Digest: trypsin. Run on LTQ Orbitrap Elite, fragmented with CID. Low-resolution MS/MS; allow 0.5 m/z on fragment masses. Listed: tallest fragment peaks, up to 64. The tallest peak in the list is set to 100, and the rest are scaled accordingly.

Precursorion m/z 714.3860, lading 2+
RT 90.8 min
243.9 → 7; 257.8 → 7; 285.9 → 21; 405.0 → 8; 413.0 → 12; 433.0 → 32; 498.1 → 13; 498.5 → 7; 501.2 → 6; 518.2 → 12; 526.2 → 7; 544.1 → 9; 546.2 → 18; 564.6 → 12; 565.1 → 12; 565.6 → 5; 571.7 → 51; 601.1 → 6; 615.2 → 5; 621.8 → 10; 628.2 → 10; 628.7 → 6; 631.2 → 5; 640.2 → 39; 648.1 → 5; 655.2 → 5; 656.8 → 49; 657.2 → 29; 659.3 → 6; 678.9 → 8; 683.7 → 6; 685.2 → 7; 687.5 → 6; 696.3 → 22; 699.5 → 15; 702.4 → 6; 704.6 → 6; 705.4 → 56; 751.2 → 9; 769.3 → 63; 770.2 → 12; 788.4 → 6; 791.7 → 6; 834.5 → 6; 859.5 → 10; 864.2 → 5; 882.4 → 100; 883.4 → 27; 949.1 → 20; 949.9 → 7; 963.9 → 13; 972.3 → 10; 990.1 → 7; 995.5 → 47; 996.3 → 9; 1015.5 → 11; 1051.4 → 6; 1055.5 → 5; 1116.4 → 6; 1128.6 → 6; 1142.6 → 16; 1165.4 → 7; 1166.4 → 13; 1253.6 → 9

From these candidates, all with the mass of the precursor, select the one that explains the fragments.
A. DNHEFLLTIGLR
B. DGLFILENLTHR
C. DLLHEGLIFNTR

B, that is, DGLFILENLTHR.

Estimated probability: 99%
Assigned peaks:
ion	m/z
y3+ +THR	413.0
y4+ +L	526.2
y5+ +N	640.2
y6+ +E	769.3
y7+ +L	882.4
y8+ +I	995.5
y8++	498.1
y9+ +F	1142.6
y9++	571.7
y10++ +L	628.2
y11++ +G	656.8
b3+ +DGL	285.9
b4+ +F	433.0
b5+ +I	546.2
b6+ +L	659.3
b7+ +E	788.4
b9+ +NL	1015.5
b10+ +T	1116.4
b11+ +H	1253.6
y6-H2O+	751.2
a4+	405.0
a5+	518.2
a6+	631.2
p-H2O++	705.4
y7+ 13C	883.4
y8+ 13C	996.3